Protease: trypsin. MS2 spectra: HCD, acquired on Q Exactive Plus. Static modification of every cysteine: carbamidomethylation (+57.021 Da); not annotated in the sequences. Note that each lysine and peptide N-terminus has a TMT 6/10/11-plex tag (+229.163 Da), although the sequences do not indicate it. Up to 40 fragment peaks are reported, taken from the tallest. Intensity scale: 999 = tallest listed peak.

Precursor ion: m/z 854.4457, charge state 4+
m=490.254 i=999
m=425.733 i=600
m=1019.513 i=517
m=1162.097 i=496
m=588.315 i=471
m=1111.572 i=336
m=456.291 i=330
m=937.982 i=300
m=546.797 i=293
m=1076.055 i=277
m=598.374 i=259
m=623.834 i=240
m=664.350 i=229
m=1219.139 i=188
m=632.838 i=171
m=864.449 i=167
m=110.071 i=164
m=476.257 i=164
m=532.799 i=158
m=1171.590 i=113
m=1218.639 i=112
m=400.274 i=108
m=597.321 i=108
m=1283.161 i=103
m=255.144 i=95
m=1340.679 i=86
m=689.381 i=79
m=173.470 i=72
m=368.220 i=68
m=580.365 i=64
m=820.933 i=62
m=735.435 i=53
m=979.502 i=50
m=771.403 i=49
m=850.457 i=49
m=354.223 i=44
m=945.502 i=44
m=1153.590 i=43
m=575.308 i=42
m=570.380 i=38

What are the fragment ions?
- 456.29: y4
- 945.50: y9
- 1171.59: y11 +PE
- 664.35: y12++ +R
- 771.40: y14++ +VD
- 820.93: y15++ +V
- 864.45: y16++ +S
- 937.98: y17++ +F
- 1019.51: y18++ +Y
- 1076.06: y19++ +L
- 1111.57: y20++ +A
- 1162.10: y21++ +T
- 1218.64: y22++ +I
- 1283.16: y23++ +E
- 1340.68: y24++ +D
- 400.27: b2 +GL
- 598.37: b4 +PT
- 735.44: b5 +H
- 368.22: b5++
- 850.46: b6 +D
- 425.73: b6++
- 979.50: b7 +E
- 490.25: b7++
- 546.80: b8++ +I
- 597.32: b9++ +T
- 632.84: b10++ +A
- 689.38: b11++ +L
- 255.14: y2-NH3
- 1153.59: y11-H2O
- 580.37: b4-H2O
- 588.32: b9-H2O++
- 623.83: b10-H2O++
- 570.38: a4
- 110.07: H immonium
- 1219.14: y22++ 13C

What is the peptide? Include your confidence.
GLPTHDEITALYFSVVDRPESSSLDLAPR [secure]

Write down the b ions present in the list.
b2, b4, b5, b6, b7, b8, b9, b10 and b11.

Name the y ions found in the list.
y4, y9, y11, y12, y14, y15, y16, y17, y18, y19, y20, y21, y22, y23 and y24.

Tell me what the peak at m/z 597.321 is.
At m/z 597.321 the ion is b9++, which denotes the first 9 residues (GLPTHDEIT), charge 2+.